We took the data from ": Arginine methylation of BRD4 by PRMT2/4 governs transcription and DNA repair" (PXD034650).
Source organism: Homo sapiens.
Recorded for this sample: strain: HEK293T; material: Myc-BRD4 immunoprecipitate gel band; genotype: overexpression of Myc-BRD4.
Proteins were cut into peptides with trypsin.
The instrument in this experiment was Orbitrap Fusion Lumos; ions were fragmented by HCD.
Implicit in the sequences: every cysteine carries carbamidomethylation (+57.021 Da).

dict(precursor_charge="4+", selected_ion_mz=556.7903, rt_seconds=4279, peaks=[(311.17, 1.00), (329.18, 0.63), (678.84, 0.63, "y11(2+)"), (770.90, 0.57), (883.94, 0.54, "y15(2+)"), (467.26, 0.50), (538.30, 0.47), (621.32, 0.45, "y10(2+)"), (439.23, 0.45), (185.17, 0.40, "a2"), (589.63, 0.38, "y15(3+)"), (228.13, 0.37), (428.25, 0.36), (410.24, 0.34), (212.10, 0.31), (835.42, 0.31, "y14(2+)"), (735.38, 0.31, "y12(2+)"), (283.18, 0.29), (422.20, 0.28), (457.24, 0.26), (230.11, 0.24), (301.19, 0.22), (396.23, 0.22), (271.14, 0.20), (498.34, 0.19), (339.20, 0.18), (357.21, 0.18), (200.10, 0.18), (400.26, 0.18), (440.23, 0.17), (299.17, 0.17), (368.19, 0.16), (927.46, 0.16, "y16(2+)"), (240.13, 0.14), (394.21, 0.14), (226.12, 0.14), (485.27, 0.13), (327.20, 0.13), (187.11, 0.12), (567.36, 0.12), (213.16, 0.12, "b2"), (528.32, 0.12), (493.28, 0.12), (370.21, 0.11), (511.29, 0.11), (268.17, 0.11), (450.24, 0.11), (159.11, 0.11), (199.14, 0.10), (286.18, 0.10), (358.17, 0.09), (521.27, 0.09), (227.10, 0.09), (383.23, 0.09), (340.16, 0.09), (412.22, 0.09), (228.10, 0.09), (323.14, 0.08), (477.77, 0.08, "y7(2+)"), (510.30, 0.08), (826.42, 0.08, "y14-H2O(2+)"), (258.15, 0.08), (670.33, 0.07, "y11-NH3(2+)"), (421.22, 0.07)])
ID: VLGTSPEAIDSAENRFKFSR, probability 90%
Modifications: none | Calculated monoisotopic mass: 2223.1284 Da | Precursor mass error: +1.7 ppm | Measured neutral mass: 2223.132 Da | Stretches of unproven order: V1-L2, G3-T4, E7-A8, S11-E13, N14-R20